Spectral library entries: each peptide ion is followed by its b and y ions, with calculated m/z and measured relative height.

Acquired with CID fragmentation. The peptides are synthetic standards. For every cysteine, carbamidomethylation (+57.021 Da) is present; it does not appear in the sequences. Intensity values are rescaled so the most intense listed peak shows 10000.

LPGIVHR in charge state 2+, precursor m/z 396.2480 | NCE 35
[175.1190 500] "y1",
[211.1441 500] "b2",
[268.1656 300] "b3",
[291.1795 700] "y5²⁺",
[312.1779 300] "y2",
[339.7059 10000] "y6²⁺",
[381.2496 1200] "b4",
[411.2463 1400] "y3",
[480.3181 200] "b5",
[524.3303 200] "y4",
[581.3518 2000] "y5",
[617.3770 300] "b6",
[678.4045 400] "y6"

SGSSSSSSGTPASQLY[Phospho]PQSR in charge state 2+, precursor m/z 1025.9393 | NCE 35
[487.2623 8701] "y4",
[580.2209 100] "b7",
[613.7819 100] "y10²⁺",
[667.2529 100] "b8",
[724.2744 200] "b9",
[730.2920 3201] "y5",
[736.3325 100] "y13²⁺",
[823.3645 400] "y15²⁺",
[825.3221 1300] "b10",
[843.3760 1899] "y6",
[866.8806 300] "y16²⁺",
[910.3965 200] "y17²⁺",
[953.9125 1500] "y18²⁺",
[971.4346 200] "y7",
[982.4233 100] "y19²⁺",
[993.4120 1200] "b12",
[1058.4667 3000] "y8",
[1080.4440 300] "b13",
[1129.5038 400] "y9",
[1208.5026 900] "b14",
[1226.5565 10000] "y10",
[1321.5867 1500] "b15",
[1327.6042 700] "y11",
[1384.6256 1200] "y12",
[1471.6577 900] "y13",
[1558.6897 500] "y14",
[1564.6163 5298] "b16",
[1645.7218 300] "y15",
[1789.7277 200] "b18"

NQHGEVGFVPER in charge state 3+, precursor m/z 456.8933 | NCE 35
[175.1190 100] "y1",
[201.1108 1000] "y3²⁺",
[219.0982 100] "b4²⁺",
[250.6450 500] "y4²⁺",
[304.1616 600] "y2",
[324.1792 700] "y5²⁺",
[333.1537 400] "b6²⁺",
[352.6899 1000] "y6²⁺",
[361.6645 400] "b7²⁺",
[401.2143 10000] "y3",
[402.2242 2000] "y7²⁺",
[435.1987 3101] "b8²⁺",
[484.7329 8501] "b9²⁺",
[500.2827 1899] "y4",
[566.2318 300] "b5",
[597.7805 100] "b11²⁺",
[647.3511 700] "y5",
[665.3002 800] "b6",
[704.3726 600] "y6",
[722.3217 500] "b7",
[869.3900 1200] "b8",
[968.4584 400] "b9"

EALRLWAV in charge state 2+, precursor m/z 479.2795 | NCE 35
[189.1234 10000] "y2",
[201.0870 1296] "b2",
[314.1711 370] "b3",
[375.2027 2778] "y3",
[385.2214 555] "b6²⁺",
[420.7400 7778] "b7²⁺",
[470.2722 6294] "b4",
[488.2867 926] "y4",
[583.3562 1666] "b5",
[644.3879 1482] "y5",
[757.4719 1111] "y6",
[769.4355 4629] "b6",
[840.4727 4629] "b7"

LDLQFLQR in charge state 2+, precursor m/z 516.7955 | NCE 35
[175.1190 1300] "y1",
[229.1183 2200] "b2",
[303.1775 3501] "y2",
[342.2024 1801] "b3",
[402.7400 5698] "y6²⁺",
[416.2616 4199] "y3",
[460.2534 200] "y7²⁺",
[470.2609 2700] "b4",
[563.3300 10000] "y4",
[617.3293 2000] "b5",
[691.3886 5801] "y5",
[730.4134 2000] "b6",
[804.4727 5298] "y6",
[858.4720 1700] "b7",
[919.4996 1000] "y7"

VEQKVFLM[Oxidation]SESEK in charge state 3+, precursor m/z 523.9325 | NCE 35
[229.1183 2500] "b2",
[357.1768 300] "b3",
[363.1874 500] "y3",
[366.2080 100] "b6²⁺",
[420.1944 700] "y7²⁺",
[422.7500 400] "b7²⁺",
[485.2718 400] "b4",
[492.2300 400] "y4",
[493.7286 600] "y8²⁺",
[496.2677 900] "b8²⁺",
[543.2628 200] "y9²⁺",
[579.2620 1400] "y5",
[584.3402 300] "b5",
[604.3050 200] "b10²⁺",
[607.3103 1300] "y10²⁺",
[671.3396 10000] "y11²⁺",
[712.3423 100] "b12²⁺",
[726.2974 2600] "y6",
[731.4086 500] "b6",
[735.8609 5200] "y12²⁺",
[839.3815 300] "y7",
[844.4927 300] "b7",
[986.4500 200] "y8",
[1085.5183 200] "y9"

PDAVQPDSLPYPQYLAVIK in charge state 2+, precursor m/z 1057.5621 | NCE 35
[383.1925 700] "b4",
[430.3024 200] "y4",
[511.2511 2400] "b5",
[543.3865 200] "y5",
[608.3038 100] "b6",
[706.4498 400] "y6",
[723.3308 700] "b7",
[802.4401 600] "y14²⁺",
[810.3629 500] "b8",
[834.5084 300] "y7",
[866.4694 500] "y15²⁺",
[923.4469 2500] "b9",
[931.5612 2200] "y8",
[951.5222 200] "y17²⁺",
[1094.6245 300] "y9",
[1183.5630 1000] "b11",
[1191.6772 10000] "y10",
[1304.7612 1000] "y11",
[1391.7933 1500] "y12",
[1408.6743 200] "b13",
[1506.8203 300] "y13",
[1571.7377 100] "b14",
[1603.8730 8799] "y14",
[1684.8217 200] "b15",
[1731.9316 500] "y15",
[1755.8589 100] "b16",
[1854.9272 200] "b17"